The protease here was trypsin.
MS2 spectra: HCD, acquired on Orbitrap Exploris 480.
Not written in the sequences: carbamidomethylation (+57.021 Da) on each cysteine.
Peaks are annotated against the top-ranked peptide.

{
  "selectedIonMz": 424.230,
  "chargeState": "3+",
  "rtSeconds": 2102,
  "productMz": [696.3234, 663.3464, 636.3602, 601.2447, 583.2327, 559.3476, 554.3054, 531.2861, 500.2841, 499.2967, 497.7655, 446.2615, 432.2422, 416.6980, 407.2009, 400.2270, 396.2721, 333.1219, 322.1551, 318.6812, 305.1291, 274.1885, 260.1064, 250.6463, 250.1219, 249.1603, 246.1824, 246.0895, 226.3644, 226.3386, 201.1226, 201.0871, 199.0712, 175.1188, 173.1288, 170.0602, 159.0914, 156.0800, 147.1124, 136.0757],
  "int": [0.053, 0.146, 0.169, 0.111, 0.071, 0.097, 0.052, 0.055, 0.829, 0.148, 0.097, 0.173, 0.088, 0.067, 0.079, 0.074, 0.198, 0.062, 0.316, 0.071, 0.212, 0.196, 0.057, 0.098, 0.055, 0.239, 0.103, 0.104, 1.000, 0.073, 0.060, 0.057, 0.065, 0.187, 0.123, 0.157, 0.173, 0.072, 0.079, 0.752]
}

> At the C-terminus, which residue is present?
It is arginine (R).

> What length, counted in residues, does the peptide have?
10 residues in total.

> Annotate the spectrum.
y1 (175.1188), y3 (400.2270), y4 (499.2967), y5 (636.3602), y5^2 (318.6812), y7^2 (432.2422), y8^2 (497.7655), y9^2 (554.3054), a2 (249.1603), imm(Y) (136.0757)

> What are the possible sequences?
YLMNIHVQPR
Reliability: 0.99
Next best: none found

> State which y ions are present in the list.
y1, y3, y4, y5, y7, y8 and y9.

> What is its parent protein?
6-phosphofructo-2-kinase/fructose-2,6-bisphosphatase 2 (PFKFB2, O60825), residues 241 to 250 (not unique: other genes encoding it, 1).

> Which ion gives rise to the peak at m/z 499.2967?
Identity of m/z 499.2967: y4 - the last 4 residues (VQPR), charge 1+.